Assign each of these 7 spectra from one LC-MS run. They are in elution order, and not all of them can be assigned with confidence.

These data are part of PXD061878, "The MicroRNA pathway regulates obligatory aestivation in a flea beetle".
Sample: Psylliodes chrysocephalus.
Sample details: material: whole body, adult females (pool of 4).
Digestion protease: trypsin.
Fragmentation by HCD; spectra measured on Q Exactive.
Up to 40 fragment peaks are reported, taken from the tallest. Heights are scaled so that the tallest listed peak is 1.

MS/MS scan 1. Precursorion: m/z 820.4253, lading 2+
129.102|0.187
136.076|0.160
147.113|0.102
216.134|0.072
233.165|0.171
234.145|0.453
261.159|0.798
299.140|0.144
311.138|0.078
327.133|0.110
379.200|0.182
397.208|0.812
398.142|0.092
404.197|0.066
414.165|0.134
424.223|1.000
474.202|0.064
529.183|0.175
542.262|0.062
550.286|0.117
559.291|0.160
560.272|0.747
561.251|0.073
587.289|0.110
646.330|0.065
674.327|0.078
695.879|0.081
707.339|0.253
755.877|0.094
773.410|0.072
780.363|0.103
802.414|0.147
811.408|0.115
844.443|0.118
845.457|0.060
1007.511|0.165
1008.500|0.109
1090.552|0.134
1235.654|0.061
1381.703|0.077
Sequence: KEFNLYANVRPC(cam)K as its M+1 isotope
Conf.: 90%
Share of listed intensity explained: 16%; Protein: Isocitrate dehydrogenase [NAD] subunit, mitochondrial (PSYICH_LOCUS1869, A0A9P0CB02); Species: Psylliodes chrysocephalus; Precursor neutral mass: 1638.836 Da (M+1 peak)
Fragment matches:
y1-H2O+ 129.10
imm(Y) 136.08
y1+ 147.11
y3+ 404.20
y12++ 755.88
y6+ 773.41
p-NH3++ 811.41
y7+ 844.44
y8+ 1007.51
b10+ 1235.65
y11+ 1381.70

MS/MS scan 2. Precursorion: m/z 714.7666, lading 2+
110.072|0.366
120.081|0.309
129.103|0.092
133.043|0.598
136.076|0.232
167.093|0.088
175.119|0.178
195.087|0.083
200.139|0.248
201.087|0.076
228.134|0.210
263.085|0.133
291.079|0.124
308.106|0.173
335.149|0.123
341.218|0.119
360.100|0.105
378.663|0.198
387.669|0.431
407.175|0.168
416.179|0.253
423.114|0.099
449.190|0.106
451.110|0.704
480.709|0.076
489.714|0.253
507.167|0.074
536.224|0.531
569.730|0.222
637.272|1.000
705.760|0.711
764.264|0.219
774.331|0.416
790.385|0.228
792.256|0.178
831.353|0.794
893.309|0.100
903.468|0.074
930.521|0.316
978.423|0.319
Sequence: C(pyrocam)FC(cam)FGHTSNC(cam)R
Conf.: 75%
Precursor neutral mass: 1427.519 Da
Fragment matches:
imm(H) 110.07
imm(F) 120.08
imm(C(cam)) 133.04
GH-CO internal 167.09
y1+ 175.12
GH internal 195.09
a2+ 263.09
b2+ 291.08
FC(cam) internal 308.11
y2+ 335.15
y6-H2O++ 378.66
y6++ 387.67
y7-H2O++ 407.18
y7++ 416.18
a3+ 423.11
y3+ 449.19
b3+ 451.11
y8-H2O++ 480.71
y8++ 489.71
y4+ 536.22
y9++ 569.73
y5+ 637.27
p-H2O++ 705.76
a6+ 764.26
y6+ 774.33
b6+ 792.26
y7+ 831.35
b7+ 893.31
y8+ 978.42

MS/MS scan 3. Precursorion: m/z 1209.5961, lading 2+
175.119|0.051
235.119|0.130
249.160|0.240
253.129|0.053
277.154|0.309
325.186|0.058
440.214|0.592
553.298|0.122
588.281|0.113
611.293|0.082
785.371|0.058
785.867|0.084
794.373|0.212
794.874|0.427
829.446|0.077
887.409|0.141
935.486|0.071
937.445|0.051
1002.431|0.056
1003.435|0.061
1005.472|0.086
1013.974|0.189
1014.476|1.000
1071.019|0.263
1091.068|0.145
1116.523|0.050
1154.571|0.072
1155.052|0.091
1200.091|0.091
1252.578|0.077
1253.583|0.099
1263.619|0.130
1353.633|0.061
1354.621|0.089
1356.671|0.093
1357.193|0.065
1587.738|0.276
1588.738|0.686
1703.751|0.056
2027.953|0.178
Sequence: YILPGGIDPHTHLDFEFMGTR as its M+2 isotope
Conf.: 99%
Share of listed intensity explained: 78%; Protein: dihydropyrimidinase (PSYICH_LOCUS6754, A0A9P0CP27); Species: Psylliodes chrysocephalus; Precursor neutral mass: 2417.178 Da (M+2 peak)
Fragment matches:
y1+ 175.12
a2+ 249.16
b2+ 277.15
LPGG internal 325.19
PGGID internal 440.21
y5+ 611.29
y13-H2O++ 785.37
y13-NH3++ 785.87
y13++ 794.37
y13++ M+1 794.87
b8+ 829.45
y7+ 887.41
y8+ 1002.43
y8+ M+1 1003.44
y18-NH3++ 1005.47
y18++ 1013.97
y18++ M+1 1014.48
b19++ 1071.02
p-NH3++ 1200.09
y10+ 1252.58
y10+ M+1 1253.58
y11+ 1353.63
y13+ 1587.74
y13+ M+1 1588.74

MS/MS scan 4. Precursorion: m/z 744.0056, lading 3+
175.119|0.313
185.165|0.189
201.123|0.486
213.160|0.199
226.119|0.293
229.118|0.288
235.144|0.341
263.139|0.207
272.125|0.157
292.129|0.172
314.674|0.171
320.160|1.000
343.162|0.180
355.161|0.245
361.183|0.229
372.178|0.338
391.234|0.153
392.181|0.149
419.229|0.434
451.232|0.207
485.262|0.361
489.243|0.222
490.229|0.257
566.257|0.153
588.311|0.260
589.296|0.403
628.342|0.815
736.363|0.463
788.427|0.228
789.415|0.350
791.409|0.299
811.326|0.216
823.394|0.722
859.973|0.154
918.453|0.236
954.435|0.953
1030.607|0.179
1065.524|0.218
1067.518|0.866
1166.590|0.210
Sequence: YQNEEFPQEFESLVEQ(deam)GR
Conf.: 95%
Share of listed intensity explained: 18%; Protein: Uncharacterized protein (PSYICH_LOCUS1702, A0A9P0CBI3); Species: Psylliodes chrysocephalus; Precursor neutral mass: 2228.995 Da
Fragment matches:
y1+ 175.12
b2+ 292.13
y3+ 361.18
y4+ 490.23
y5+ 589.30
y7+ 789.42
b6+ 811.33
y8+ 918.45
y9+ 1065.52

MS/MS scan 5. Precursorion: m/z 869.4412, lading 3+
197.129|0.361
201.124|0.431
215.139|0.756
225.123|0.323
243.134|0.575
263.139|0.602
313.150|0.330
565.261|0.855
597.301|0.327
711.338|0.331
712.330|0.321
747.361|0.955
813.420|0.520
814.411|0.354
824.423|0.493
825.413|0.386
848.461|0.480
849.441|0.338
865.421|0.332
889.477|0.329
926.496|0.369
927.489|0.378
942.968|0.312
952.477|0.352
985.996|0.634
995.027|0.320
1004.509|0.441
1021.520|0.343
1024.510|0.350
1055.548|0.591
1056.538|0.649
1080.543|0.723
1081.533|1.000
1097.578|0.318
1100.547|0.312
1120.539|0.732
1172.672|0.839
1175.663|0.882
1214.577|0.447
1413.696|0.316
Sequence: RTQ(deam)GQLEIEIEDLGAQLNAYTSR
Conf.: 30%
Could also be: RTQGQ(deam)LEIEIEDLGAQLNAYTSR, 30%; RTQGQLEIEIEDLGAQLN(deam)AYTSR, 10%; RTQGQLEIEIEDLGAQ(deam)LNAYTSR, 5%
The fragments leave the site open.
Precursor neutral mass: 2605.302 Da
Fragment matches (first sequence):
y5+ 597.30
y6+ 711.34
b7+ 814.41
y7+ 824.42
b8+ 927.49
y8+ 952.48
b9+ 1056.54
y10+ 1080.54
b12+ 1413.70

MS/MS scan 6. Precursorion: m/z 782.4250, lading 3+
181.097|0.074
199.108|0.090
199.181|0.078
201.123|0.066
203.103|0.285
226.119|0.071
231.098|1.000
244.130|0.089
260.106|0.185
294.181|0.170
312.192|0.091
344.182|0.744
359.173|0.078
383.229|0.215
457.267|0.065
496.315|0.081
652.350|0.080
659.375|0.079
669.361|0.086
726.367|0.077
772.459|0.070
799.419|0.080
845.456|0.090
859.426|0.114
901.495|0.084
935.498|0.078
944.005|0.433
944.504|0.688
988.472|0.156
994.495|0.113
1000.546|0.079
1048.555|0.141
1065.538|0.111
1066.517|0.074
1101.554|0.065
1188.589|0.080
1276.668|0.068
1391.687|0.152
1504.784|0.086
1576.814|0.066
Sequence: TELLPTLAIDDISSELEKVEK as its M+2 isotope
Conf.: 90%
Share of listed intensity explained: 71%; Protein: Presequence protease, mitochondrial (PSYICH_LOCUS6277, A0A9P0CNM9); Species: Psylliodes chrysocephalus; Precursor neutral mass: 2344.253 Da (M+2 peak)
Fragment matches:
PT-H2O internal 181.10
PT internal 199.11
IS internal 201.12
a2+ 203.10
b2+ 231.10
LPT-H2O internal 294.18
LPT internal 312.19
b3+ 344.18
PTLA internal 383.23
b4+ 457.27
PTLAI internal 496.32
y17-NH3++ 935.50
y17++ 944.01
y8-NH3+ 944.50
y18++ 1000.55
y9+ 1048.56
y11+ 1276.67
y12+ 1391.69
y13+ 1504.78

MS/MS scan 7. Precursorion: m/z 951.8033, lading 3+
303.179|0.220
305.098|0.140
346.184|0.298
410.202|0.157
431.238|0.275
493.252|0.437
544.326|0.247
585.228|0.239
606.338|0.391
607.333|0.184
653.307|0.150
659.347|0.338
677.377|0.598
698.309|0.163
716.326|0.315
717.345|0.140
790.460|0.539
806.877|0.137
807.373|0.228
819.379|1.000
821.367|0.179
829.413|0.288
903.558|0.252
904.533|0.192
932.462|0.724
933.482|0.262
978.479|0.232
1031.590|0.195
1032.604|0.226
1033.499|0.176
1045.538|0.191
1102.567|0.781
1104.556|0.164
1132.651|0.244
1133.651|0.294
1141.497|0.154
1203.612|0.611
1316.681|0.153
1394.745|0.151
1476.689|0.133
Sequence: EGPFDGILGFSQGAC(cam)LTGLLC(cam)DLQQR as its M+1 isotope
Conf.: 90%
Share of listed intensity explained: 48%; Protein: Serine hydrolase domain-containing protein (PSYICH_LOCUS11955, A0A9P0D576); Species: Psylliodes chrysocephalus; Precursor neutral mass: 2852.388 Da (M+1 peak)
Fragment matches:
y2+ 303.18
y3+ 431.24
y4+ 544.33
b6-H2O+ 585.23
y5+ 659.35
b7-H2O+ 698.31
b7+ 716.33
y6+ 819.38
b8+ 829.41
y7+ 932.46
b10+ 1033.50
y8+ 1045.54
y9+ 1102.57
y10+ 1203.61
y11+ 1316.68